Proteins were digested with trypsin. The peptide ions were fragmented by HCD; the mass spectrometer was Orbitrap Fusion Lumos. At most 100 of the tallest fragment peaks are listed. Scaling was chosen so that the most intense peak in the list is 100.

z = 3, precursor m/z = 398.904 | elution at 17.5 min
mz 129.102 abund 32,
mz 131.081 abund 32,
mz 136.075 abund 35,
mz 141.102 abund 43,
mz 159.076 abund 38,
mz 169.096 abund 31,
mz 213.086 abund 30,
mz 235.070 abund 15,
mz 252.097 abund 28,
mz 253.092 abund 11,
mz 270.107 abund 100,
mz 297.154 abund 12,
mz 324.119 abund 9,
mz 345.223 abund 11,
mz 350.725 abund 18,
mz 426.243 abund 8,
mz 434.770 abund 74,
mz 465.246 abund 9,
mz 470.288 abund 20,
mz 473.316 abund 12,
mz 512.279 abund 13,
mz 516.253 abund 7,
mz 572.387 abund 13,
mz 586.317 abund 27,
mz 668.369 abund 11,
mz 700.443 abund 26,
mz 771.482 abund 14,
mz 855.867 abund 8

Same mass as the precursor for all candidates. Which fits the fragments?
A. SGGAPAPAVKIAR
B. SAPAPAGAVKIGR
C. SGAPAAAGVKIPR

The peptide is SAPAPAGAVKIGR (B). b and y ions with a match: 0 for A, 9 for B and 0 for C.

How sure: 0.99
Identified fragments: 131.08: a2; 159.08: b2; 297.15: internal-APAG; 345.22: y3; 350.73: y7²⁺; 434.77: y9²⁺; 465.25: internal-PAPAGA; 470.29: y10²⁺; 473.32: y4; 572.39: y5; 700.44: y7; 771.48: y8